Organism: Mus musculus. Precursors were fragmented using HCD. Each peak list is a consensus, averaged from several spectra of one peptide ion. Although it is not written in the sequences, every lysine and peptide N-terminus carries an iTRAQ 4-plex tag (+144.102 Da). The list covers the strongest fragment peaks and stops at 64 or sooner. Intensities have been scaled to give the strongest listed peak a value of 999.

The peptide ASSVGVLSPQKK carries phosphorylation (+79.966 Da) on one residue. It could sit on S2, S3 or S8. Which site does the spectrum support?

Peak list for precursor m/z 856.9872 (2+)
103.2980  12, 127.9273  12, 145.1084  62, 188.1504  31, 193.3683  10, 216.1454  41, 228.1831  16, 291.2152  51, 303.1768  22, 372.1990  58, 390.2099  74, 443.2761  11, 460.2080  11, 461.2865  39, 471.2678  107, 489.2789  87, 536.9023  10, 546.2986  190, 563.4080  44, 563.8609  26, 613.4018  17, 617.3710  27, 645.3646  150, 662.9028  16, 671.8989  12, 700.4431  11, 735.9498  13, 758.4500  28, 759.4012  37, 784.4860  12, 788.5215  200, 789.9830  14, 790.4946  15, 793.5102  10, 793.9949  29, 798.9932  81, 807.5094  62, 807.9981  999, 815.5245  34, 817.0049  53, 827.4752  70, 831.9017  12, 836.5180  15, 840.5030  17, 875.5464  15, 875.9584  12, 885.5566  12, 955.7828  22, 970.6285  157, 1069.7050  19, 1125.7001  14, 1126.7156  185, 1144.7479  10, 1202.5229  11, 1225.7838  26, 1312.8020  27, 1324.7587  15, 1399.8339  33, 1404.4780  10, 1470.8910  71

Checked against b4 at 489.2789, b5 at 546.2986 and b6 at 645.3646: S8 fits, no fit for S3. The evidence from b4 at 489.2789, b5 at 546.2986 and b6 at 645.3646 fits S8 and not S2. Modification site S8, peptide ASSVGVLS(+79.97)PQKK.

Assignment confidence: 0.99
Interpreted peaks: 145.1084 intact tag | 188.1504 a1 | 216.1454 b1 | 291.2152 y1 | 303.1768 b2 | 372.1990 b3-H2O | 390.2099 b3 | 461.2865 a4 | 471.2678 b4-H2O | 489.2789 b4 | 546.2986 b5 | 563.4080 y2 | 563.8609 y8-H3PO4²⁺ | 613.4018 y9-H3PO4²⁺ | 617.3710 a6 | 645.3646 b6 | 758.4500 b7 | 788.5215 y4 | 807.9981 p-H3PO4²⁺ | 827.4752 b8-H3PO4 | 970.6285 y6-H3PO4 | 1069.7050 y7-H3PO4 | 1126.7156 y8-H3PO4 | 1225.7838 y9-H3PO4 | 1312.8020 y10-H3PO4 | 1399.8339 y11-H3PO4